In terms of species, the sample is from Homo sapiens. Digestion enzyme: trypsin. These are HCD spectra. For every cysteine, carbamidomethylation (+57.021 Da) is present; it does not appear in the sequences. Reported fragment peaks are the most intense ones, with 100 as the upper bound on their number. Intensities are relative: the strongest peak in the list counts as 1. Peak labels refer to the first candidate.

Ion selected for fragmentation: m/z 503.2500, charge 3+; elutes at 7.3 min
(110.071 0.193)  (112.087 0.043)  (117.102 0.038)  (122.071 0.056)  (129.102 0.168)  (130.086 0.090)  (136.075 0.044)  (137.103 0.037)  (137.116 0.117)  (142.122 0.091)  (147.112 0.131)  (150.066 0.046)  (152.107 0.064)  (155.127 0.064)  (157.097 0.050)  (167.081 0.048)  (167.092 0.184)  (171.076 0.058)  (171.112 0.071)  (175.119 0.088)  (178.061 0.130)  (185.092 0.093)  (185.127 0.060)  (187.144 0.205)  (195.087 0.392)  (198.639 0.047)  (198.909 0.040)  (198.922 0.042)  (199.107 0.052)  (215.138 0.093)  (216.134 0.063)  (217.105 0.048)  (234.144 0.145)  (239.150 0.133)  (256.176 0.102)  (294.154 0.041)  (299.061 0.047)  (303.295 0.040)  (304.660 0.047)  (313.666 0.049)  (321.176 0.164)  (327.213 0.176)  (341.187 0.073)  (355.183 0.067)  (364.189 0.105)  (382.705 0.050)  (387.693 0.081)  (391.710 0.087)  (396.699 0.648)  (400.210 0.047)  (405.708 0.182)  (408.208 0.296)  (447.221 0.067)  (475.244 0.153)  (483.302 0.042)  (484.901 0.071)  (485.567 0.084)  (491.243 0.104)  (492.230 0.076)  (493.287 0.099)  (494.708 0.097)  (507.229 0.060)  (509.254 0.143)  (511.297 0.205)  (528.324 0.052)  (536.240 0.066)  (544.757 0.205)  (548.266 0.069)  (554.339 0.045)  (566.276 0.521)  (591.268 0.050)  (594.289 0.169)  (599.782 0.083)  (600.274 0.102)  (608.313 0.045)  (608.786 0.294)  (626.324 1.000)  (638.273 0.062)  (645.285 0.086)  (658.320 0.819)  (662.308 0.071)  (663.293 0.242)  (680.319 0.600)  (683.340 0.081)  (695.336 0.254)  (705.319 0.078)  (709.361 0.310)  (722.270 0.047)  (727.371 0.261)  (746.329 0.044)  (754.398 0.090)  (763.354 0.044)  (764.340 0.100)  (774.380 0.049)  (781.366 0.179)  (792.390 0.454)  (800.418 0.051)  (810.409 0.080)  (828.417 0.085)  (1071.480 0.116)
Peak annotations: {"112.087": "immonium R-NH3", "129.102": "y1-H2O", "130.086": "y1-NH3", "147.112": "y1", "157.097": "PS-CO internal", "167.081": "PS-H2O internal", "185.092": "PS internal", "216.134": "y2-H2O", "234.144": "y2", "239.150": "b2-NH3", "256.176": "b2", "304.660": "b6-H2O^2", "313.666": "b6^2", "321.176": "y3", "327.213": "b3", "355.183": "b7-H2O^2", "364.189": "b7^2", "405.708": "b8-H2O^2", "408.208": "y4", "483.302": "a5", "491.243": "y5-H2O", "492.230": "y5-NH3", "493.287": "b5-H2O", "509.254": "y5", "511.297": "b5", "548.266": "y6-H2O", "566.276": "y6", "591.268": "y12^2", "594.289": "b12^2", "608.313": "b6-H2O", "626.324": "b6", "662.308": "y7-H2O", "663.293": "y7-NH3", "680.319": "y7", "709.361": "b7-H2O", "727.371": "b7", "763.354": "y8-H2O", "764.340": "y8-NH3", "781.366": "y8", "800.418": "a8", "810.409": "b8-H2O", "828.417": "b8"}
Best match: VRAPSDTTNGTSSSK
Estimated probability: 99%
Chemical formula: C59H102N20O26
Precursor error: +0.5 ppm
Explained intensity: 49%
Bond coverage: 12 of 14
Taxon: Homo sapiens
Neutral mass: 1506.728 Da